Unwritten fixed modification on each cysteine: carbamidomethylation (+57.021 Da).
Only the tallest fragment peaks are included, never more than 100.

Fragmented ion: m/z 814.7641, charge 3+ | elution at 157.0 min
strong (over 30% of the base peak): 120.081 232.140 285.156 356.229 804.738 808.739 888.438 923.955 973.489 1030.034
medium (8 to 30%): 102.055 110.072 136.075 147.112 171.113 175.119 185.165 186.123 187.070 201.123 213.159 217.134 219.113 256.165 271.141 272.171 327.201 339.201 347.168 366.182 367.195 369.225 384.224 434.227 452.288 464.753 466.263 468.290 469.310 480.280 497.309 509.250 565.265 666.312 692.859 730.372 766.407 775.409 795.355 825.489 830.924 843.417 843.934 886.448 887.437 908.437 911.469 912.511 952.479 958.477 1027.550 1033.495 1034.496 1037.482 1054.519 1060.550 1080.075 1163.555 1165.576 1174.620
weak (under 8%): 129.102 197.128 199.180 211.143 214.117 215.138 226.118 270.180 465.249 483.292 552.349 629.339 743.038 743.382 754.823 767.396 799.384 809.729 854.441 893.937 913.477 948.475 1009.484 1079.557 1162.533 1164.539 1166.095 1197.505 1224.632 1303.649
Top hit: LGNVLVADEFQASGIPASGIRDGR [confident, 99%]
Theoretical neutral mass: 2441.2663 Da | Precursor error: +1.7 ppm | Explained intensity: 52% | Order taken from the database: L1-G2, F10-I15, P16-R21
Fragment assignments:
102.055,immonium E
120.081,immonium F
171.113,b2
175.119,y1
185.165,VL-CO internal
186.123,NV-CO internal
187.070,AD internal
211.143,IP internal
213.159,VL internal
214.117,NV internal
232.140,y2
271.141,GNV internal
285.156,b3
327.201,NVL internal
339.201,GIPA internal
347.168,y3
356.229,a4
367.195,b4-NH3
384.224,b4
464.753,y9++
469.310,a5
480.280,b5-NH3
497.309,b5
743.382,y7-NH3
766.407,y15++
830.924,y16++
888.438,y17++
923.955,y18++
973.489,y19++
1030.034,y20++
1079.557,y21++

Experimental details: This sample is of Homo sapiens origin. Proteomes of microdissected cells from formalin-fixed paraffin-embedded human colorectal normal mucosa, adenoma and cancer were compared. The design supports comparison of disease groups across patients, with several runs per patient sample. The protease here was trypsin. Fragmented by HCD.